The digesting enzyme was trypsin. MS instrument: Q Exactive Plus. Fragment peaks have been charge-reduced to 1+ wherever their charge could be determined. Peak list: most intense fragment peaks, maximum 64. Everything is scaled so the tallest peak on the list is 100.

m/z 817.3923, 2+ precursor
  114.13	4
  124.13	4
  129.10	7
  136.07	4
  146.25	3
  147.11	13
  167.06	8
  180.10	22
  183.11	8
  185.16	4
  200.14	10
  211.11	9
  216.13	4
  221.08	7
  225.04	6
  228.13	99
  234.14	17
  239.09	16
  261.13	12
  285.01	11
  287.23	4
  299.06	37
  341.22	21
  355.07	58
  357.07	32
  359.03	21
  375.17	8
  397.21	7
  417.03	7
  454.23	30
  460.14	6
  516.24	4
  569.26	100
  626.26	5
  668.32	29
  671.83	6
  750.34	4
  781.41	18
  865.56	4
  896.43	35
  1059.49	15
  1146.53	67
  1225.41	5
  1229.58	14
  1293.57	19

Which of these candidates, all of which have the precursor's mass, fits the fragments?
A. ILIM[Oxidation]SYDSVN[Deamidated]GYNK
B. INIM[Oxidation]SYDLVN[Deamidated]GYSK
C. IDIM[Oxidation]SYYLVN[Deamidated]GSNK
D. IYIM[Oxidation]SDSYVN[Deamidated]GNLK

B (INIM[Oxidation]SYDLVN[Deamidated]GYSK).

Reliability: 0.99
Marked peaks:
147.11,y1
234.14,y2
397.21,y3
454.23,y4
569.26,y5
668.32,y6
781.41,y7
896.43,y8
1059.49,y9
1146.53,y10
1293.57,y11
228.13,b2
341.22,b3
129.10,y1-H2O
216.13,y2-H2O
211.11,b2-NH3
200.14,a2
261.13,internal-IM[Oxidation]
375.17,internal-NIM[Oxidation]
136.07,immonium Y